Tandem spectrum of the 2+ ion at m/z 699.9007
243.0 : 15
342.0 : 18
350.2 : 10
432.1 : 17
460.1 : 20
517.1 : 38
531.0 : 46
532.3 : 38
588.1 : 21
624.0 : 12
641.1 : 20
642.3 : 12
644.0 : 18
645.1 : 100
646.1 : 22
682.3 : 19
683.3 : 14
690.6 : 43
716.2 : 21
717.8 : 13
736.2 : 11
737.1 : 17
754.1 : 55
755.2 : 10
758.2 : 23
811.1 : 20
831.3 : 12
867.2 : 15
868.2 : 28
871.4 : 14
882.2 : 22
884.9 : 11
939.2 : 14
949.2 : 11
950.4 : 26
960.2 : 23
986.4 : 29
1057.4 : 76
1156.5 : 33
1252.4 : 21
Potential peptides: {"NGAVADLIGAGTIVK": "99%"}
Modified residues: none | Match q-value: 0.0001 | Observed mass: 1397.787 Da | Residues the ladder does not order: N1-A3, T12-V14
Marked peaks:
460.1 y4
517.1 y5
588.1 y6
645.1 y7
758.2 y8
871.4 y9
986.4 y10
1057.4 y11
1156.5 y12
243.0 b3
641.1 b7
754.1 b8
811.1 b9
882.2 b10
939.2 b11
1252.4 b14
624.0 b7-NH3
736.2 b8-H2O
737.1 b8-NH3
342.0 b4 or y3-NH3
690.6 precursor-H2O++
646.1 y7 iso1
755.2 b8 iso1

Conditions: Protease used: trypsin. Instrument = Orbitrap Fusion Lumos; fragmentation = CID. Fragments were measured at unit resolution, so match them within 0.5 m/z.